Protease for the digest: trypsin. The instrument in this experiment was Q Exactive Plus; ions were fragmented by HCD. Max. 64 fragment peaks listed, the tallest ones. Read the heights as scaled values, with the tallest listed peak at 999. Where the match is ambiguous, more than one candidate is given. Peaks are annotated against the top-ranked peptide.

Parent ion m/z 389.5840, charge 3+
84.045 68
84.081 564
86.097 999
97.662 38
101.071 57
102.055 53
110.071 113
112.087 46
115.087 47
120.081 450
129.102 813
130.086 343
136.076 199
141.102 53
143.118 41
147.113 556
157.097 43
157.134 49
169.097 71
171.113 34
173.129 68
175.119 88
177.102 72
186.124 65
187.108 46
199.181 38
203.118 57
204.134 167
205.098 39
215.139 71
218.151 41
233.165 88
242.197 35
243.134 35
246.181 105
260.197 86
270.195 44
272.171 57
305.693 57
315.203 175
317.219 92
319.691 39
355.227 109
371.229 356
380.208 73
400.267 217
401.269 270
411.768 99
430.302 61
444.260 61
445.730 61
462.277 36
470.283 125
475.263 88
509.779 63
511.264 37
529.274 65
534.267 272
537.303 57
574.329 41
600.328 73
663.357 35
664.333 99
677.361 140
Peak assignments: 147.113 is y1 | 204.134 is y2 | 317.219 is y3 | 430.302 is y4 | 470.283 is b5 | 319.691 is b7++ | 129.102 is y1-H2O | 130.086 is y1-NH3 | 186.124 is y2-H2O | 187.108 is y2-NH3 | 101.071 is a2 | 84.081 is imm K-NH3 | 86.097 is imm L/I | 112.087 is imm R-NH3
Top hit: GARGKPAVLLGK
Confidence in the match: 99%
Not ruled out: n/a
Precursor error: +0.6 ppm
Share of listed intensity explained: 46%
Bonds covered: 6 of 11
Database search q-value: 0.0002
Precursor neutral mass: 1165.730 Da